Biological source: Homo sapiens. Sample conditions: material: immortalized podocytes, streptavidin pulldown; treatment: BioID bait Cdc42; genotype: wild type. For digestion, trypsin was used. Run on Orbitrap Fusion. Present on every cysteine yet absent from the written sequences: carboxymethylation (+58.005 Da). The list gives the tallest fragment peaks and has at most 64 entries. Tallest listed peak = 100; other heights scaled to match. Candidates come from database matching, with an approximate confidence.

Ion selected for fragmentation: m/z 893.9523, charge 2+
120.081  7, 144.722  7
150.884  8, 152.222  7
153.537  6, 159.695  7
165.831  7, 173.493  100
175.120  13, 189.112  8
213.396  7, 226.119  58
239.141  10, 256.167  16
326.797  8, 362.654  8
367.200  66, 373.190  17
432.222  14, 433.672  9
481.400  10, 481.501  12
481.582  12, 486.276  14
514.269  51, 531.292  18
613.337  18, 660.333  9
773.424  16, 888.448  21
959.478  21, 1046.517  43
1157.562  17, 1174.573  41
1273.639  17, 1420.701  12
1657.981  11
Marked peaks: 175.12 [y1 +R], 432.22 [y3 +QE], 531.29 [y4 +V], 660.33 [y5 +E], 773.42 [y6 +L], 888.45 [y7 +D], 959.48 [y8 +A], 1046.52 [y9 +S], 1174.57 [y10 +Q], 1273.64 [y11 +V], 1420.70 [y12 +F], 239.14 [b2 +(+27.99)-LP], 367.20 [b3 +Q], 514.27 [b4 +F], 613.34 [b5 +V], 1157.56 [y10-NH3], 486.28 [a4], 226.12 [internal PQ], 373.19 [internal PQF], 120.08 [immonium F]
Likeliest peptide: (+27.99)-LPQFVQSADLEVQER (fairly confident)
Modifications: formylation on the N-terminus
Molecular formula: C78H123N21O27
Monoisotopic mass: 1785.8897 Da
Precursor error: +0.2 ppm
Cleavages seen: 12 of 14
Source protein: AP-3 complex subunit delta-1 (AP3D1, O14617)
Protein positions: 557-571
Protein's organism: Homo sapiens
Observed mass: 1785.890 Da
Stretches of unproven order: L1-P2, Q13-E14